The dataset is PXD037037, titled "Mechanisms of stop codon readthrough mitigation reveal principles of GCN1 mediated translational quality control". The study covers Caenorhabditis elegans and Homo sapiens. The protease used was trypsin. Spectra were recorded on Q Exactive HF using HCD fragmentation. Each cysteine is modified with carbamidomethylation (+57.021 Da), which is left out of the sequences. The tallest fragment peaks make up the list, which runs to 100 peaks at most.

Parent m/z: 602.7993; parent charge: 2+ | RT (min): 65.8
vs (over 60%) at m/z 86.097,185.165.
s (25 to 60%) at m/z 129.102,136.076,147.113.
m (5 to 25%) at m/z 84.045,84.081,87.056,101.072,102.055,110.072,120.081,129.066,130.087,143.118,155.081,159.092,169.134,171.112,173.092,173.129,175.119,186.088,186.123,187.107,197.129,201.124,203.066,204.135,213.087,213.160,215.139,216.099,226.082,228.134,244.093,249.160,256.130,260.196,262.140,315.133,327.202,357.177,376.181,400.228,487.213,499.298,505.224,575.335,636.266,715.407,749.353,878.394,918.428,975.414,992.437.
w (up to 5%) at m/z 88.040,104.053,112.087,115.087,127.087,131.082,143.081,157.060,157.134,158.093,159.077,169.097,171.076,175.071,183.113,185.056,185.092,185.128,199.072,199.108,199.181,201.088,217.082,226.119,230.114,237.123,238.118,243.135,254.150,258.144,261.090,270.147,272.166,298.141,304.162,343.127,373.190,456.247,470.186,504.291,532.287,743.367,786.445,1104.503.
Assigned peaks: 84.045 [Imm-E-H2O] | 84.081 [Imm-K-NH3] | 86.097 [Imm-L/I] | 87.056 [Imm-N] | 88.040 [Imm-D] | 102.055 [Imm-E] | 104.053 [Imm-M] | 129.102 [y1-H2O] | 130.087 [y1-NH3] | 147.113 [y1] | 185.165 [a2] | 213.160 [b2] | 262.140 [y2] | 327.202 [b3] | 357.177 [int. INE] | 376.181 [y3] | 456.247 [b4] | 487.213 [y4-H2O] | 505.224 [y4] | 636.266 [y5] | 749.353 [y6] | 878.394 [y7] | 975.414 [y8-NH3] | 992.437 [y8]
Sequences that fit:
1. VINELMENDK (confidence 99%)
Theoretical neutral mass: 1203.5805 Da
Explained intensity: 49%
Bond coverage: 8 of 9
Taxon: Caenorhabditis elegans
Measured neutral mass: 1203.584 Da
Residues whose order the peaks leave open: V1-I2